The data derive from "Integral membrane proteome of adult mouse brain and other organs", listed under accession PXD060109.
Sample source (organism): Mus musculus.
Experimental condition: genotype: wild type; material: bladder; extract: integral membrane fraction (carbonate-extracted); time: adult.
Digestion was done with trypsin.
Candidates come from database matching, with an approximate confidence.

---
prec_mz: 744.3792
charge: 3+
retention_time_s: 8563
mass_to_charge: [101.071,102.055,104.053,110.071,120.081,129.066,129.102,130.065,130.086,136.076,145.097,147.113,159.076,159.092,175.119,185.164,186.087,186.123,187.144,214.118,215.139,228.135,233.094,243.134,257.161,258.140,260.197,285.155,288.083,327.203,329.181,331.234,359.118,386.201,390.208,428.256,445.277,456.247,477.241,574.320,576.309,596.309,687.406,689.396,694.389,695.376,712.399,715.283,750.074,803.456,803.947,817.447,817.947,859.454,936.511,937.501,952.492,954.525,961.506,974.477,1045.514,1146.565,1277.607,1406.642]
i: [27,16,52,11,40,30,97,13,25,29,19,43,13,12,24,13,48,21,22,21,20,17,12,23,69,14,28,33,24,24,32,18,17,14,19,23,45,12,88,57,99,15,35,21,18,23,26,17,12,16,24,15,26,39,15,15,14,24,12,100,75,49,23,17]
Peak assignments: 147.113 (y1); 260.197 (y2); 331.234 (y3); 445.277 (y4); 574.320 (y5); 687.406 (y6); 859.454 (y7); 974.477 (y8); 1045.514 (y9); 1146.565 (y10); 1277.607 (y11); 1406.642 (y12); 129.066 (b2); 186.087 (b3); 285.155 (b4); 386.201 (b5); 712.399 (b8); 954.525 (b10); 129.102 (y1-18); 130.086 (y1-17); 596.309 (b7-17); 694.389 (b8-18); 695.376 (b8-17); 936.511 (b10-18); 937.501 (b10-17); 101.071 (a2); 257.161 (a4); 186.123 (int. NV-28); 187.144 (int. TL-28); 214.118 (int. NV); 215.139 (int. TL); 228.135 (int. LN); 233.094 (int. MT); 243.134 (int. LE); 288.083 (int. DD[Carbamidomethyl]); 327.203 (int. LNV); 329.181 (int. TLN); 359.118 (int. ADD[Carbamidomethyl]); 456.247 (int. NVLE); 102.055 (immonium E); 104.053 (immonium M)
Candidates:
#1 GAGVTLNVLEMTADD[Carbamidomethyl]LENALK (good)
Formula: C94H159N25O35S; Calculated monoisotopic mass: 2230.1151 Da; Intensity explained: 70%; Backbone bonds with an ion: 17 of 20; Stretches of unproven order: G1-A2, L6-V8